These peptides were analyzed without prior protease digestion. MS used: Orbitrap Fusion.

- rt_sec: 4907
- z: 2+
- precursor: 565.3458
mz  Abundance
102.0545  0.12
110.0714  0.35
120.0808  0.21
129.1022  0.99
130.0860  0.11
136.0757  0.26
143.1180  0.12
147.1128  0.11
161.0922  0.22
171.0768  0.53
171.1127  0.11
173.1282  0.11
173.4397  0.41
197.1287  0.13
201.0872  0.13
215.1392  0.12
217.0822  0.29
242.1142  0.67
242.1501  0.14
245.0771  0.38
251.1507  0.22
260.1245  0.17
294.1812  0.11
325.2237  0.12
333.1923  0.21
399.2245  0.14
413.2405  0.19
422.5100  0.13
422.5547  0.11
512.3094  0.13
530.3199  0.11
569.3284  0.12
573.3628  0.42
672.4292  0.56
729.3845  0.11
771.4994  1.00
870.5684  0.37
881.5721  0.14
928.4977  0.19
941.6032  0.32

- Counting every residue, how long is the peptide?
  Residue count: 11.

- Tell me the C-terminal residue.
  Lysine (K).

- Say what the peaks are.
    147.1128 y1
  573.3628 y5
  672.4292 y6
  771.4994 y7
  870.5684 y8
  941.6032 y9
  260.1245 b3
  129.1022 y1-H2O
  130.0860 y1-NH3
  171.0768 b2-H2O
  242.1142 b3-H2O
  161.0922 a2
  143.1180 internal AV-CO
  171.1127 internal AV
  201.0872 internal AE
  399.2245 internal VVAE
  413.2405 internal VAEL
  102.0545 immonium E

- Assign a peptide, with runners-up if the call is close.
  1. STAVVVAELLK (99%)